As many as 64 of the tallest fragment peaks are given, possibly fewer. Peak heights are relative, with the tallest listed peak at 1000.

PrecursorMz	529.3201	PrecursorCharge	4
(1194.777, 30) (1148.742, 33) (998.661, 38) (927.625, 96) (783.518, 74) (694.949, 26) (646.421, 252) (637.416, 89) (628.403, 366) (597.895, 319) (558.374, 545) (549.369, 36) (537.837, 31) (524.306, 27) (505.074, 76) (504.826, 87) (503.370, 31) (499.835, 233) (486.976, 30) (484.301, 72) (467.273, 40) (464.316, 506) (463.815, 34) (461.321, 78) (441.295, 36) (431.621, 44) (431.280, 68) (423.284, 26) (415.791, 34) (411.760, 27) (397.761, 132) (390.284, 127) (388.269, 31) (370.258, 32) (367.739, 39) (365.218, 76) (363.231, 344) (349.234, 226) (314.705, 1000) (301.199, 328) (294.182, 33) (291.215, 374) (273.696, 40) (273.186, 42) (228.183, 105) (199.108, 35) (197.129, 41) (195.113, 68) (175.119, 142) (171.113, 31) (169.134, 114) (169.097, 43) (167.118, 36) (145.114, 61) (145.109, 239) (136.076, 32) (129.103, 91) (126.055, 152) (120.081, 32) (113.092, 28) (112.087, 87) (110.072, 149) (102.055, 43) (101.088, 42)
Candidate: (itraq4)-QK(itraq4)T(ph)PPPVAPK(itraq4)PAVK(itraq4) (confident)
Mods: an iTRAQ 4-plex tag on the N-terminus, an iTRAQ 4-plex tag on K2, phosphorylation on T3, an iTRAQ 4-plex tag on K10 and an iTRAQ 4-plex tag on K14 | Monoisotopic mass: 2113.2512 Da | Matched intensity: 71% | Protein match: Synaptopodin-2 (Synpo2, Q91YE8) | Location: 742-755 | Observed mass: 2113.251 Da | Order not fixed by the main ion series: Q1-K2
Annotated peaks:
(1194.777, 30)(y9+) (1148.742, 33)(unknown) (998.661, 38)(y7+) (927.625, 96)(y6+) (783.518, 74)(unknown) (694.949, 26)(y11++) (646.421, 252)(y10++) (637.416, 89)(internal PVAPK(itraq4)) (628.403, 366)(b3-H3PO4+) (597.895, 319)(y9++) (558.374, 545)(y4+) (549.369, 36)(y8++) (537.837, 31)(unknown) (524.306, 27)(unknown) (505.074, 76)(p-H3PO4++++ isotope) (504.826, 87)(p-H3PO4++++) (503.370, 31)(unknown) (499.835, 233)(y7++) (486.976, 30)(unknown) (484.301, 72)(unknown) (467.273, 40)(unknown) (464.316, 506)(y6++) (463.815, 34)(unknown) (461.321, 78)(y3+) (441.295, 36)(internal APK(itraq4)) (431.621, 44)(unknown) (431.280, 68)(y10+++) (423.284, 26)(unknown) (415.791, 34)(y5++) (411.760, 27)(b5-H3PO4++) (397.761, 132)(unknown) (390.284, 127)(y2+) (388.269, 31)(unknown) (370.258, 32)(internal PK(itraq4)) (367.739, 39)(unknown) (365.218, 76)(internal PPVA) (363.231, 344)(b4-H3PO4++) (349.234, 226)(unknown) (314.705, 1000)(b3-H3PO4++) (301.199, 328)(unknown) (294.182, 33)(internal PPV) (291.215, 374)(y1+) (273.696, 40)(unknown) (273.186, 42)(b2++) (228.183, 105)(unknown) (199.108, 35)(unknown) (197.129, 41)(internal PV) (195.113, 68)(internal PP) (175.119, 142)(unknown) (171.113, 31)(internal VA) (169.134, 114)(internal PV-CO) (169.097, 43)(internal AP) (167.118, 36)(internal PP-CO) (145.114, 61)(unknown) (145.109, 239)(tag ion) (136.076, 32)(unknown) (129.103, 91)(unknown) (126.055, 152)(unknown) (120.081, 32)(unknown) (113.092, 28)(unknown) (112.087, 87)(unknown) (110.072, 149)(unknown) (102.055, 43)(unknown) (101.088, 42)(unknown)

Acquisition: Organism(s): Mus musculus. Conditions of this sample: material: primary astrocytes; extract: singly phosphorylated peptides; fraction: 2. The sample was digested using trypsin. Measured on Q Exactive.